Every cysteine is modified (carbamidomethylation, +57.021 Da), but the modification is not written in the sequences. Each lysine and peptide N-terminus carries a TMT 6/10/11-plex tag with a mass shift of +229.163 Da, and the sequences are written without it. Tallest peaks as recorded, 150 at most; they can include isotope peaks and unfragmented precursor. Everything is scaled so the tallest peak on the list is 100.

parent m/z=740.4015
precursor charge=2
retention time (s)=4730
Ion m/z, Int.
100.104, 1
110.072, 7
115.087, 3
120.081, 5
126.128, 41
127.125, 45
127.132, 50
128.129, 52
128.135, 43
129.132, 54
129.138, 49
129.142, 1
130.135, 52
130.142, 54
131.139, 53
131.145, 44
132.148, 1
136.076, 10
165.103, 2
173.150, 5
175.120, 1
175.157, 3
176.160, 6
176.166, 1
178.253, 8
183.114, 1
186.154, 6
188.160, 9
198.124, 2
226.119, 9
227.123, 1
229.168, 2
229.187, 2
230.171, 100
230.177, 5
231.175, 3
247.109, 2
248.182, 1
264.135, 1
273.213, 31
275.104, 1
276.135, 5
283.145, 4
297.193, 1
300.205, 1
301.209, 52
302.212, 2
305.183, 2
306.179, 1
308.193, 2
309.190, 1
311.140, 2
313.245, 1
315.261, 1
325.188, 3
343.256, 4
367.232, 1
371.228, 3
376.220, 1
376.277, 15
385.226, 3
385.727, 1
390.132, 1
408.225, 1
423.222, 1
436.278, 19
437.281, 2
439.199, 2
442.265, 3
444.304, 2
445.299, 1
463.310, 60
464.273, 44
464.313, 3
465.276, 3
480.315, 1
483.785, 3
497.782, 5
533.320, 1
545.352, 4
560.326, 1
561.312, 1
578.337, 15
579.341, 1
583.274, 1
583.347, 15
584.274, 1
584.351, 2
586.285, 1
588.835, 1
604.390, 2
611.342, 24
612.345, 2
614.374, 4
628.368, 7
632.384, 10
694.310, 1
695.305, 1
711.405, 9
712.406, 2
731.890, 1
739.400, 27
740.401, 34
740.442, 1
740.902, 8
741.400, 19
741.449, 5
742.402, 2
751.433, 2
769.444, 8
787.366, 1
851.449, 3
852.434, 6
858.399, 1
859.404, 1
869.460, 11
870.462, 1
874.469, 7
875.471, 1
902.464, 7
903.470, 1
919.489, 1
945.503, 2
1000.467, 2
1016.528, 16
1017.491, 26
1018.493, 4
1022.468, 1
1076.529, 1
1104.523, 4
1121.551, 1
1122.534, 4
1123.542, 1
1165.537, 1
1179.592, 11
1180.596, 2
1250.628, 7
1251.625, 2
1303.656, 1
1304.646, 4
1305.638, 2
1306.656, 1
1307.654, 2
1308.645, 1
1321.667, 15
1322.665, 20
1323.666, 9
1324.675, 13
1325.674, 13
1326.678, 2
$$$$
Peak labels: y1 at 376.277 | y2 at 463.310 | y3 at 578.337 | y5 at 869.460 | y6 at 1016.528 | y7 at 1179.592 | b1 at 301.209 | b2 at 464.273 | b3 at 611.342 | b5 at 902.464 | b6 at 1017.491 | b7 at 1104.523 | y2-H2O at 445.299 | y3-H2O at 560.326 | y3-NH3 at 561.312 | y5-H2O at 851.449 | y5-NH3 at 852.434 | b6-NH3 at 1000.467 | a1 at 273.213 | a2 at 436.278 | a3 at 583.347 | a5 at 874.469 | a7 at 1076.529 | precursor-NH3++ at 731.890 | precursor++ at 740.401 | int FQ at 276.135 | int YF-CO at 283.145 | int YF at 311.140 | int YFQ at 439.199 | imm. F at 120.081 | imm. Y at 136.076 | intact tag at 230.171 | tag reporter at 126.128 | tag reporter at 127.125 | tag reporter at 127.132 | tag reporter at 128.129 | tag reporter at 128.135 | tag reporter at 129.132 | tag reporter at 129.138 | tag reporter at 129.142 | tag reporter at 130.135 | tag reporter at 130.142 | tag reporter at 131.139 | tag reporter at 131.145 | tag reporter M+1 at 132.148 | intact tag M+1 at 231.175 | b1 M+1 at 302.212 | a2 M+1 at 437.281 | y2 M+1 at 464.313 | b2 M+1 at 465.276 | y3 M+1 at 579.341 | a3 M+1 at 584.351 | b3 M+1 at 612.345 | precursor++ M+1 at 740.902 | y5 M+1 at 870.462 | a5 M+1 at 875.471 | b5 M+1 at 903.470 | b6 M+1 at 1018.493 | y7 M+1 at 1180.596
Proposed peptides: {"AYFQYDSK": "secure"}
Error: +4.9 ppm
Explained intensity: 77%
Backbone bonds with an ion: 6 of 7
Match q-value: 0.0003
Protein: Pyruvate:ferredoxin oxidoreductase (Dhaf_0054, B8FY18)
Position in protein: 449-456
Observed mass: 1478.788 Da

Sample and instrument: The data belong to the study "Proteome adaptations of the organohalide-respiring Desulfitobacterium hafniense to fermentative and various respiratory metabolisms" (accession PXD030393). The origin of the sample is Desulfitobacterium hafniense DCB-2. Experimental condition: strain: DCB-2; material: cells; extract: OFF-Gel peptide fraction; fraction: 05. Proteins were digested with trypsin. Fragmentation by HCD; spectra measured on Orbitrap Fusion Lumos.